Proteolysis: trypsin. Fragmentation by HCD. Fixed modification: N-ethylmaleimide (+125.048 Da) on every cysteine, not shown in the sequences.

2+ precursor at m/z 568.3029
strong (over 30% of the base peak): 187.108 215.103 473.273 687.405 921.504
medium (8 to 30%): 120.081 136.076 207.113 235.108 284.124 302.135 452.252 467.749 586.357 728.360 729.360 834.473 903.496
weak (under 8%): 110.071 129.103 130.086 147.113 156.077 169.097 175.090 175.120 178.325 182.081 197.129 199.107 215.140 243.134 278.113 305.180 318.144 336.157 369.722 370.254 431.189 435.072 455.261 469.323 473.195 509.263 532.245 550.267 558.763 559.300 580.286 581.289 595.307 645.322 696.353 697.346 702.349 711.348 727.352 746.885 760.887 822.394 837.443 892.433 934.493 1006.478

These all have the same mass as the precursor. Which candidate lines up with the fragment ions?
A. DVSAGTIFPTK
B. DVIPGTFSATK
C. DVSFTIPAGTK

C fits best. Looking at matched b and y ions, we get 5 for A, 3 for B and 9 for C.

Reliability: secure, 99%
Fragment annotation: [(187.11, "a(2)"), (921.50, "y(9)"), (473.27, "y(5)"), (687.41, "y(7)"), (215.10, "b(2)"), (834.47, "y(8)"), (207.11, "internal SF-CO"), (586.36, "y(6)"), (284.12, "b(3)-H2O"), (120.08, "imm(F)"), (302.14, "b(3)"), (452.25, "y(9)-H2O^2"), (235.11, "internal SF"), (903.50, "y(9)-H2O"), (559.30, "parent-H2O^2"), (169.10, "internal PA"), (215.14, "internal TI"), (318.14, "internal SFT-H2O"), (147.11, "y(1)"), (305.18, "y(3)"), (129.10, "y(1)-H2O"), (130.09, "y(1)-NH3"), (455.26, "y(5)-H2O"), (336.16, "internal SFT"), (431.19, "b(4)-H2O"), (532.25, "b(5)-H2O"), (645.32, "b(6)-H2O"), (197.13, "internal TI-H2O")]